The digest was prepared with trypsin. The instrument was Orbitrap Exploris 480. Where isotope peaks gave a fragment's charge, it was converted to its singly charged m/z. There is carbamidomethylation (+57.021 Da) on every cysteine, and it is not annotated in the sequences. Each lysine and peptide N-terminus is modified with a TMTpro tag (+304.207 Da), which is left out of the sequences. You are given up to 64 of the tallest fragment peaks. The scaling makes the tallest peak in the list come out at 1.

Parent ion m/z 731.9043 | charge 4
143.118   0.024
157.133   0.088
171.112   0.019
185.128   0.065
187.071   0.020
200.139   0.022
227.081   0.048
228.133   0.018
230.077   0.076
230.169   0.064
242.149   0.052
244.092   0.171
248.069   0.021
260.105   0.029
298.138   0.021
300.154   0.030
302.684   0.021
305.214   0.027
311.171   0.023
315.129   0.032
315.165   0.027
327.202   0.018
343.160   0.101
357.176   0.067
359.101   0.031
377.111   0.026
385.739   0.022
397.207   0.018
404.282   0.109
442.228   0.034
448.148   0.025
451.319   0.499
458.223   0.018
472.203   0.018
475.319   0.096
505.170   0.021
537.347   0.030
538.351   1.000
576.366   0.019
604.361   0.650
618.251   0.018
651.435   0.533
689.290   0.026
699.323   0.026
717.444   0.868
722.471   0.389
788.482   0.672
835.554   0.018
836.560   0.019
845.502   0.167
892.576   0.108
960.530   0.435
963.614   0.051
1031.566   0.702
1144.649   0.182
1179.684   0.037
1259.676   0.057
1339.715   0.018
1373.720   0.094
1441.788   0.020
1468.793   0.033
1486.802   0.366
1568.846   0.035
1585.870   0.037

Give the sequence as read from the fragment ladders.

The precursor sits at m/z 731.9043 with charge 4+, so the neutral mass is 2923.588 Da.

Reading from the C-terminal end, the y series starts at water plus a proton (19.018):
y1 451.319: +432.301 = K(+304.21)
y2 538.351: +87.032 = S
y3 651.435: +113.084 = L/I
y4 722.471: +71.036 = A
y5 835.554: +113.083 = L/I
y6 892.576: +57.022 = G
y7 963.614: +71.038 = A
y9 1179.684: +216.070 = a mass that would fit D + T, or E + S
y10 1339.715: +160.031 = C(+57.02)
Final y -> MH+: 1584.88 = unidentified residues

The b series is read from the N-terminus and starts from a proton (1.007):
b1 404.282: +403.275 = V with the terminal +304.21
b2 475.319: +71.037 = A
b3 604.361: +129.042 = E
b4 717.444: +113.083 = L/I
b5 788.482: +71.038 = A
b6 845.502: +57.020 = G
b7 960.530: +115.028 = D
b8 1031.566: +71.036 = A
b9 1144.649: +113.083 = L/I
b10 1259.676: +115.027 = D
b11 1373.720: +114.044 = N
b12 1486.802: +113.082 = L/I
b13 1585.870: +99.068 = V

From these steps alone: VAELAGDALDNLVC[gap 216.070]AGLALSK. I and L are not distinguished.

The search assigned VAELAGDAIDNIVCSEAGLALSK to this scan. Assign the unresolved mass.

216.070 Da is SE, whose residues add up to 216.075.
The peptide's calculated mass is 2923.582 Da.

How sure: very strong, 99%
Peaks accounted for:
| m/z | ion |
|---|---|
| 451.32 | y1 |
| 538.35 | y2 |
| 651.44 | y3 |
| 722.47 | y4 |
| 835.55 | y5 |
| 892.58 | y6 |
| 963.61 | y7 |
| 1179.68 | y9 |
| 1339.72 | y10 |
| 404.28 | b1 |
| 475.32 | b2 |
| 604.36 | b3 |
| 717.44 | b4 |
| 788.48 | b5 |
| 845.50 | b6 |
| 960.53 | b7 |
| 1031.57 | b8 |
| 1144.65 | b9 |
| 1259.68 | b10 |
| 1373.72 | b11 |
| 1486.80 | b12 |
| 1585.87 | b13 |
| 1468.79 | b12-H2O |
| 1568.85 | b13-NH3 |
| 576.37 | a3 |
| 143.12 | internal-GL-CO |
| 157.13 | internal-LA-CO |
| 171.11 | internal-GL |
| 185.13 | internal-LA |
| 187.07 | internal-DA |
| 200.14 | internal-NI-CO |
| 228.13 | internal-NI |
| 230.08 | internal-DN |
| 242.15 | internal-LAG |
| 244.09 | internal-AGD |
| 248.07 | internal-CS |
| 260.11 | internal-VC |
| 300.15 | internal-DAI |
| 315.13 | internal-AGDA |
| 327.20 | internal-NIV |
| 343.16 | internal-IDN |
| 357.18 | internal-LAGD |
| 359.10 | internal-CSE-H2O |
| 377.11 | internal-CSE |
| 442.23 | internal-DNIV |
| 448.15 | internal-CSEA |
| 305.21 | tag ion |
| 836.56 | y5 iso1 |